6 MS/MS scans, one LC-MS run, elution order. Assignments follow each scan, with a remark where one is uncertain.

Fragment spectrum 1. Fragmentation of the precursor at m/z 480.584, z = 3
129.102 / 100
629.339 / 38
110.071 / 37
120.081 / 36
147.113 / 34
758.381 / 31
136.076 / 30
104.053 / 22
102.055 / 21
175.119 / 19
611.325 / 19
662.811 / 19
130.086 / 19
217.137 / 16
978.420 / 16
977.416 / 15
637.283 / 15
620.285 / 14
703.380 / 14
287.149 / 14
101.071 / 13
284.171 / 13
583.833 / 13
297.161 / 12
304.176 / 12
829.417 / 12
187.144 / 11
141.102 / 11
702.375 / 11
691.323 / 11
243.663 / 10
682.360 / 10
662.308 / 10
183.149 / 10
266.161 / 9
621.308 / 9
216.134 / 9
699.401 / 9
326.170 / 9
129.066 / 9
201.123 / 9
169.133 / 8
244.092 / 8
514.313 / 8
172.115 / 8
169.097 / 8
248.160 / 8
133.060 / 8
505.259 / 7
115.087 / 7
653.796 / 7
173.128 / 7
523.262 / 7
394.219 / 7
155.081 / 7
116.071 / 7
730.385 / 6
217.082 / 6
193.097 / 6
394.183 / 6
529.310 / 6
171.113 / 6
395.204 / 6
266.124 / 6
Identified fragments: y1-H2O (129.10); b5 (629.34); imm(H) (110.07); imm(F) (120.08); y1 (147.11); b6 (758.38); imm(E) (102.06); y5 (611.33); y1-NH3 (130.09); b2-NH3 (287.15); imm(Q) (101.07); y2 (284.17); b2 (304.18); b7 (829.42); y6 (682.36); y2-H2O (266.16); int. PID (326.17); b4 (514.31); y4-NH3 (523.26); y3-H2O (394.22); a6 (730.39); y3-NH3 (395.20)
Peptide: FRPIDEAAQQHK 99%
Elemental formula: C63H98N20O19
Intensity explained: 51%
Order taken from the database: F1-R2, P3-I4, A8-Q10
Apparently also in the isolation window: GAHQNIIPASTGAAK (3+, m/z 479.26): b2 (129.07); b3 (266.12); b4 (394.18); b6 (621.31); y8 (702.38)

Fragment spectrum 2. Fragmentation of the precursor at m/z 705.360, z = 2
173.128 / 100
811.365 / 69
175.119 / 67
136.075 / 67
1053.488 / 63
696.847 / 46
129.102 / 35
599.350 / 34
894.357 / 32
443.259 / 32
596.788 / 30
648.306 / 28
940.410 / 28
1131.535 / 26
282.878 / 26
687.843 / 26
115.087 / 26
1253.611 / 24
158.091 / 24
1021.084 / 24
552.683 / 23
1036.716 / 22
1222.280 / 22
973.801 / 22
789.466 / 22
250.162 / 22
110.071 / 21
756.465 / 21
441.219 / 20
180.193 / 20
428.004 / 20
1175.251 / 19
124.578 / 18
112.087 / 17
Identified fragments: a2 (173.13); y7 (811.37); y1 (175.12); imm(Y) (136.08); y9 (1053.49); p-NH3²⁺ (696.85); b5 (599.35); y10-NH3²⁺ (596.79); y6 (648.31); y8 (940.41); y1-NH3 (158.09); imm(R-NH3) (112.09)
Peptide: SIRLEYSQNSGR 90%
Elemental formula: C58H96N20O21
Intensity explained: 52%
Protein: Nucleolin (ncl, A0A671Z3U5)
Residues: 513-524
Order taken from the database: S1-R3, S7-G11

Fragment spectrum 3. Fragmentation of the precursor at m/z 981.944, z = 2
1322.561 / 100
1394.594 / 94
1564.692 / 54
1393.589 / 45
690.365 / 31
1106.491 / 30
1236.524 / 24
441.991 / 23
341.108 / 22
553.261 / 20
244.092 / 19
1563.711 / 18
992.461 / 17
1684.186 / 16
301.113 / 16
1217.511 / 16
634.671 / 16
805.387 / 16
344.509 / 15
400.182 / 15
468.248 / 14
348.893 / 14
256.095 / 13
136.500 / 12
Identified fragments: y12 (1322.56); y13 (1393.59); y6 (690.37); y10 (1106.49); b6-NH3 (553.26); int. NE (244.09); y15 (1563.71); int. GNE (301.11); y11-H2O (1217.51); y7 (805.39); b4 (400.18)
Peptide: VGNEGLASEDDADTEEALK 90%
Elemental formula: C79H127N21O37
Intensity explained: 49%
Protein: Striatin-3 (STRN3, A0A671UCZ8)
Residues: 277-295
Order taken from the database: V1-E4, G5-L6, S8-E9, D10-A12, T14-K19

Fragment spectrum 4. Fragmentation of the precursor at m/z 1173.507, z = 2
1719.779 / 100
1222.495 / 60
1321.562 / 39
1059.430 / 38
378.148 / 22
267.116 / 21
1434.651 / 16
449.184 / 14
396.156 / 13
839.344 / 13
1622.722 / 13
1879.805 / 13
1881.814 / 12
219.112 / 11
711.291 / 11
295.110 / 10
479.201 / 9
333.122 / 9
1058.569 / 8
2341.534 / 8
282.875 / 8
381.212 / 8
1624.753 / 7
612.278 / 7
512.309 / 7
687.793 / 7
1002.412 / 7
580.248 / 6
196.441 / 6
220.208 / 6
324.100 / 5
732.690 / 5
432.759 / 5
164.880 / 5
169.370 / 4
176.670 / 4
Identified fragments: y15 (1719.78); y10 (1222.50); y11 (1321.56); y9 (1059.43); b3-H2O (378.15); a2 (267.12); y12 (1434.65); b4-H2O (449.18); b3 (396.16); y7 (839.34); y14 (1622.72); y16 (1879.81); y6 (711.29); b2 (295.11); y4 (479.20); int. TAC[Carbamidomethyl] (333.12); y8 (1002.41); y5 (580.25)
Peptide: YMTAC[Carbamidomethyl]PSTLVYGYQMTSC[Carbamidomethyl]GR 99%
Elemental formula: C99H152N26O32S4
Intensity explained: 77%
Protein: VWFD domain-containing protein (A0A671WTC0)
Residues: 622-641
Order taken from the database: Y1-M2, S7-T8, S17-R20

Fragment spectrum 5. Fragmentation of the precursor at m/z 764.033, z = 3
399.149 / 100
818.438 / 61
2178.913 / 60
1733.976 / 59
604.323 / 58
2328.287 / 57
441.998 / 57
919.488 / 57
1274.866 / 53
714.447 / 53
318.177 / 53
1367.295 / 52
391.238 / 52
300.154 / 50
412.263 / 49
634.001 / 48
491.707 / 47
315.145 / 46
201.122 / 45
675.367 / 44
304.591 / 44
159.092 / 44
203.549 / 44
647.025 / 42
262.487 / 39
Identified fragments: y7 (818.44); y8 (919.49); y3 (391.24); b2 (315.15); imm(W) (159.09)
Peptide: WQANSLPADDLC[Carbamidomethyl]TENAIMLK 60%

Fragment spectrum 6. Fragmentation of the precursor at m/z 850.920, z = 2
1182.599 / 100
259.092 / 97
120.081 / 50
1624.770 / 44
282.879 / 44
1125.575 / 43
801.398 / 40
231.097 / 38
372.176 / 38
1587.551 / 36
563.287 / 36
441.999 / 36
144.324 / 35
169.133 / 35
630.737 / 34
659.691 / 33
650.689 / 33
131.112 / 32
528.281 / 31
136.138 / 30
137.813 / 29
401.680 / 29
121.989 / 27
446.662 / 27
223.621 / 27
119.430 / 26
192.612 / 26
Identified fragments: y10 (1182.60); b2 (259.09); imm(F) (120.08); y9 (1125.58); y6 (801.40); a2 (231.10); b3 (372.18); y9²⁺ (563.29); y4 (528.28)
Peptide: EEIFGPVQC[Carbamidomethyl]IFSFK 90%
Elemental formula: C80H117N17O22S
Intensity explained: 45%
Protein: Aldehyde dehydrogenase 1 family, member A3 (ALDH1A3, A0A671V356)
Residues: 421-434
Order taken from the database: P6-Q8, C9-I10, F11-K14

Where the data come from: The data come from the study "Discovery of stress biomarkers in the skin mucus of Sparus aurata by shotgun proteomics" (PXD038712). The sample comes from Sparus aurata. Digest: trypsin. Data acquired on Q Exactive.